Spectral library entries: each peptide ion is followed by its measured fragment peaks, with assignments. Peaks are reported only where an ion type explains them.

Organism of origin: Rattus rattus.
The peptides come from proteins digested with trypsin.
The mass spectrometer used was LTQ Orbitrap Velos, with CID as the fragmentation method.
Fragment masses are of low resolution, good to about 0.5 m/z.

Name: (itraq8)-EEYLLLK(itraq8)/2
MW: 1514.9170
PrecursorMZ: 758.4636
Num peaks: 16
406.4 121 a1
434.3 427 b1
451.4 575 y1
563.3 470 b2
677.5 394 y3
678.6 106 y3 13C
698.4 169 a3
790.7 264 y4
839.6 690 b4
952.6 999 b5
953.7 436 y5
1047.6 117 b6-18
1065.7 688 b6
1066.7 136 b6 13C
1082.7 509 y6
1083.6 112 y6 13C
Match probability: 99%

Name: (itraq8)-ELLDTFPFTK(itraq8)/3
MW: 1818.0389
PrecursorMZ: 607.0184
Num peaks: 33
398.9 834 y4^2
429.9 177 b5-18^2
438.8 128 b5^2
451.4 228 y1
452.4 27 y1 13C
472.4 97 y5^2
503.4 585 b6-18^2
512.5 89 b6^2
547.4 91 b2
552.4 300 y2
553.4 39 y2 13C
561.0 70 b7^2
634.5 29 b8^2
660.5 83 b3
661.6 23 b3 13C
681.5 26 y3-18
685.2 127 b9^2
699.5 145 y3
700.5 23 y3 13C
775.6 65 b4
776.6 15 b4 13C
778.6 132 y4-18
779.6 44 y4-18 13C
796.6 999 y4
797.6 224 y4 13C
858.6 314 b5-18
859.6 74 b5-18 13C
876.6 241 b5
877.7 60 b5 13C
1005.6 59 b6-18
1006.7 25 b6-18 13C
1023.6 578 b6
1024.6 236 b6 13C
Match probability: 99%

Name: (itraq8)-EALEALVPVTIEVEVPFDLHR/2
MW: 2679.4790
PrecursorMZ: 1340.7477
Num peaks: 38
425.3 61 y3
434.3 94 b1
505.3 96 b2
590.4 15 a3
618.4 100 b3
619.4 21 b3 13C
729.5 14 b4-18
747.5 201 b4
748.6 50 b4 13C
784.5 115 y6
785.5 52 y6 13C
818.5 374 b5
819.5 104 b5 13C
883.6 52 y7
884.7 24 y7 13C
903.7 56 a6
913.7 16 b6-18
931.6 461 b6
932.6 180 b6 13C
1002.6 26 a7
1030.6 458 b7
1031.7 183 b7 13C
1111.7 49 y9
1112.7 31 y9 13C
1240.7 59 y10
1241.7 30 y10 13C
1454.8 58 y12
1455.8 50 y12 13C
1569.9 14 b12
1632.9 39 y14-18
1633.9 52 y14-17
1634.9 23 y14-17 13C
1650.9 999 y14
1651.9 954 y14 13C
1750.0 148 y15
1751.0 135 y15 13C
1798.1 26 b14
1799.1 28 b14 13C
Match probability: 99%